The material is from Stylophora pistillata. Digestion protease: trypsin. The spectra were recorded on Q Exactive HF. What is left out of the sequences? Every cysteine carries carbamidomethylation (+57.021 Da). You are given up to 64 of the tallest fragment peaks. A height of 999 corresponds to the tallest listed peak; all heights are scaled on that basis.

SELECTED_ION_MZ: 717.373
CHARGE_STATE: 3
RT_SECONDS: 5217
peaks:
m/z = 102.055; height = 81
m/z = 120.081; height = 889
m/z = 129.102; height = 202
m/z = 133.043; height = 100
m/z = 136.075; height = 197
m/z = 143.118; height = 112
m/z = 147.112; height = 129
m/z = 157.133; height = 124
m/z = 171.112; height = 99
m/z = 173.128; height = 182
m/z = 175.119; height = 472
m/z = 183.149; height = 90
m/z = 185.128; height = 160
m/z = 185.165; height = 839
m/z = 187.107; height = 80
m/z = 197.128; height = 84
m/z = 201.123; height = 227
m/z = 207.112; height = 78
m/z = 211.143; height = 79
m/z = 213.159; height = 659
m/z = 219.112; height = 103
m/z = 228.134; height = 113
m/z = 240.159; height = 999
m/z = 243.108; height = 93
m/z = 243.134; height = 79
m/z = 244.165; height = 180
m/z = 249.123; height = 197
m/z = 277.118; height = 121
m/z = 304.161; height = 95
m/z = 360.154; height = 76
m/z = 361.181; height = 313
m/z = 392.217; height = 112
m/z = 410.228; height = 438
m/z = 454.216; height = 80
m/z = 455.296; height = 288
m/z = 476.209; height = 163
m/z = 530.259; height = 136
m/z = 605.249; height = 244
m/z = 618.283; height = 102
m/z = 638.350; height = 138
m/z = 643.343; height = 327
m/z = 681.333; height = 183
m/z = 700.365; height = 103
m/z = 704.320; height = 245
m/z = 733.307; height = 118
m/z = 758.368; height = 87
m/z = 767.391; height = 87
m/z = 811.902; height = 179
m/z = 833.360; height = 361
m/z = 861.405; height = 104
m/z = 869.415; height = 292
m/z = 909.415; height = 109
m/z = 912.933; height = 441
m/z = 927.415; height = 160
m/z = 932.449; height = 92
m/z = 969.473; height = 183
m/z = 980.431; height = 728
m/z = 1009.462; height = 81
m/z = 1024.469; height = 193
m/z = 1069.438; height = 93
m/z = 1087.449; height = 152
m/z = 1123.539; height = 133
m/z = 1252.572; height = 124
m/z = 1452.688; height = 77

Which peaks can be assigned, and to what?
175.119 y1 +R, 304.161 y2 +E, 618.283 y5 +EAN, 733.307 y6 +D, 861.405 y7 +K, 1024.469 y8 +Y, 1123.539 y9 +V, 1252.572 y10 +E, 1452.688 y12 +SL, 811.902 y14 2+ +GL, 869.415 y15 2+ +N[Deamidated], 912.933 y16 2+ +S, 969.473 y17 2+ +I, 213.159 b2 +LV, 185.165 a2, 102.055 immonium E, 136.075 immonium Y

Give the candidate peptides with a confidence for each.
LVISN[Deamidated]GLSLEVYKDEANER
Estimated probability: 99%

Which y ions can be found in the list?
y1, y2, y5, y6, y7, y8, y9, y10, y12, y14, y15, y16 and y17.